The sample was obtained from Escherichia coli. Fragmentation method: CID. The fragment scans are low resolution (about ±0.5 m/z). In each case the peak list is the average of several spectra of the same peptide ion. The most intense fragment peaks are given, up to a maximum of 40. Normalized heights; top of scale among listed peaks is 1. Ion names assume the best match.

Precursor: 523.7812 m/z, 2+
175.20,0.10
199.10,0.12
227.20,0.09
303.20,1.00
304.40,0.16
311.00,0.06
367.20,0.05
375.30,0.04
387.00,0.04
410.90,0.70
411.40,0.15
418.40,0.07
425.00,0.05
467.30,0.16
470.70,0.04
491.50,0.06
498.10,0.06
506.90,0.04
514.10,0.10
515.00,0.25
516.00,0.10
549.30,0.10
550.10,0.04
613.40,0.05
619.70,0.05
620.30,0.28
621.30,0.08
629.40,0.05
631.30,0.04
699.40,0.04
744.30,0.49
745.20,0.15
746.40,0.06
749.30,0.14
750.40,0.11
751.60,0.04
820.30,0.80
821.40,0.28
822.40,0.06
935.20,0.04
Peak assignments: [(175.20, "y2"), (303.20, "y3"), (418.40, "y4"), (549.30, "y5"), (620.30, "y6"), (749.30, "y7"), (375.30, "y7++"), (820.30, "y8"), (410.90, "y8++"), (467.30, "y9++"), (227.20, "b2"), (498.10, "b5"), (629.40, "b6"), (744.30, "b7"), (199.10, "a2"), (515.00, "prec-H2O++"), (621.30, "y6 isotope"), (745.20, "b7 isotope"), (821.40, "y8 isotope")]
Leading candidate: LIAEAMDKVG (99%)
Mods: none
Molecular formula: C45H79N11O15S
Calculated monoisotopic mass: 1045.5478 Da
Intensity explained: 78%
Backbone bonds with an ion: 8 of 9
Protein: Chaperonin GroEL (groEL, P0A6F5)
Location: 161-170
Residues whose order the peaks leave open: V9-G10